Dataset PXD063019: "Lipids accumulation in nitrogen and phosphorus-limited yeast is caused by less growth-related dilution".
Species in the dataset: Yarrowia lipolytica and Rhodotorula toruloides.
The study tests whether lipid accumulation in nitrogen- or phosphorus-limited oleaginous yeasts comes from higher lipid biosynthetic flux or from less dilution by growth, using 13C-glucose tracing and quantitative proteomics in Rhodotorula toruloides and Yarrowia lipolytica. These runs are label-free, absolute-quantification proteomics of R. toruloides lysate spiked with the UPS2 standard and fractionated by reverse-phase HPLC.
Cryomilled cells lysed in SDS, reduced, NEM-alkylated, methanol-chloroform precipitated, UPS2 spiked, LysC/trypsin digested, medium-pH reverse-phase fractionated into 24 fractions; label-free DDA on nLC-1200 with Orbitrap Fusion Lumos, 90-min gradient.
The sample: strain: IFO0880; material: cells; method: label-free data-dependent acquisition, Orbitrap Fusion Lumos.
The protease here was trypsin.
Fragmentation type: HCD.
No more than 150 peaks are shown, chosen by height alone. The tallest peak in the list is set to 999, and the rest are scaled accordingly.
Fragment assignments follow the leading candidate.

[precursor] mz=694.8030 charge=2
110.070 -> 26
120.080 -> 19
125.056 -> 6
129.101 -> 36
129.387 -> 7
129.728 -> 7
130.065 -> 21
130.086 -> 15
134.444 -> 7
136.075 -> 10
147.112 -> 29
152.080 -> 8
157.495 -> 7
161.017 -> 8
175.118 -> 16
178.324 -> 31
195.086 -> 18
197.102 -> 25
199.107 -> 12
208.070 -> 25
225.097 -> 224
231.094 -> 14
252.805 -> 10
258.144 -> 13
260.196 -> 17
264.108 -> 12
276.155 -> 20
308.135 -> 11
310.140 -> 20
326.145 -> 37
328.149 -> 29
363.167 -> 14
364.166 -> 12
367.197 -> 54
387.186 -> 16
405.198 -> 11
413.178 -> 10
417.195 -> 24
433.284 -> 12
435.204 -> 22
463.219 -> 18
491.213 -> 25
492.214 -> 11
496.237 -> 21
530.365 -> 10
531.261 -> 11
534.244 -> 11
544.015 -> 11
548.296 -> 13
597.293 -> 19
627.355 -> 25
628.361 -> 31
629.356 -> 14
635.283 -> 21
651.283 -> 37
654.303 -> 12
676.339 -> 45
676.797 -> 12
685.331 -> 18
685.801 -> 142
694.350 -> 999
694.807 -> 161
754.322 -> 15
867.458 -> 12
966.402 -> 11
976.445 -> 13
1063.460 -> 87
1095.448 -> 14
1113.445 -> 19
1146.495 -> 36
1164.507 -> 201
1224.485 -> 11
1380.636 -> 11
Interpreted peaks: y1 = 147.112, y2 = 276.155, y3 = 405.198, y4 = 534.244, y5 = 635.283, y7 = 976.445, y8 = 1063.460, y9 = 1164.507, y10 2+ = 651.283, b2 = 225.097, b3 = 326.145, b4 = 413.178, b6 = 754.322, b9 = 1113.445, y1-H2O = 129.101, y1-NH3 = 130.086, y2-H2O = 258.144, y3-H2O = 387.186, y9-H2O = 1146.495, b3-H2O = 308.135, b8-H2O = 966.402, b9-H2O = 1095.448, b10-H2O = 1224.485, a2 = 197.102, precursor-H2O 2+ = 685.801, precursor 2+ = 694.807, imm. H = 110.070
Best candidate: SHTSC(nem)ITEEEK
Confidence: 0.99
Modifications: N-ethylmaleimide on C5 | Theoretical neutral mass: 1387.5926 Da | Mass error: -0.8 ppm | Explained intensity: 42% | Observed mass: 1387.591 Da